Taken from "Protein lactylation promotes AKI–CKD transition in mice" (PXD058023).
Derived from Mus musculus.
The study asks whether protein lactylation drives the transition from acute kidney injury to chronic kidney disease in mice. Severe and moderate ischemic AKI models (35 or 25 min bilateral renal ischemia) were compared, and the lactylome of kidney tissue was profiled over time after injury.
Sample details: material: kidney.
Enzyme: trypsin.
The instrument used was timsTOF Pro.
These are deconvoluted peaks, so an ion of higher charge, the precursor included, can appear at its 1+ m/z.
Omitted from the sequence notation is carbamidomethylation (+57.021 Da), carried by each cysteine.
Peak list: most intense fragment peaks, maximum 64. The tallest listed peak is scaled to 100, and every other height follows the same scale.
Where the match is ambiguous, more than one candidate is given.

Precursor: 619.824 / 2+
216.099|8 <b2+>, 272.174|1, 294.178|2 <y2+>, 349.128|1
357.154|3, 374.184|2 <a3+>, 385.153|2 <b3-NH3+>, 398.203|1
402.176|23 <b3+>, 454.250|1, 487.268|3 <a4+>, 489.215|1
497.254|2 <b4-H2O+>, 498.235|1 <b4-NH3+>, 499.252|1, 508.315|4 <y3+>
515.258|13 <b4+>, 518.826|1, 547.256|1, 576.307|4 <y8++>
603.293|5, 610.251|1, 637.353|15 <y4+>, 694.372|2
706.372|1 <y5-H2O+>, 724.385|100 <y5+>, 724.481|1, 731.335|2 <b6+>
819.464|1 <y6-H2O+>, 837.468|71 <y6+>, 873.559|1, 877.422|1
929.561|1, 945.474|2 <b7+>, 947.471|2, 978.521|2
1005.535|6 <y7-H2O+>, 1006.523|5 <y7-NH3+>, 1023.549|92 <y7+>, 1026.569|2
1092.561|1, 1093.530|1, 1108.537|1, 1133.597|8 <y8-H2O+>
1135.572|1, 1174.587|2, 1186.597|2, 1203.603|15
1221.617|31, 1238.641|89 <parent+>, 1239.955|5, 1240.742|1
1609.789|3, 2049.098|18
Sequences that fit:
1. SQWLSEK[+86.0368]FK (prob. 90%)
Mods: hydroxyisobutyrylation on K7 | Calculated mass: 1237.6343 Da | Matched intensity: 80% | Backbone bonds with an ion: 7 of 8 | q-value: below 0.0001 | Residues the ladder does not order: F8-K9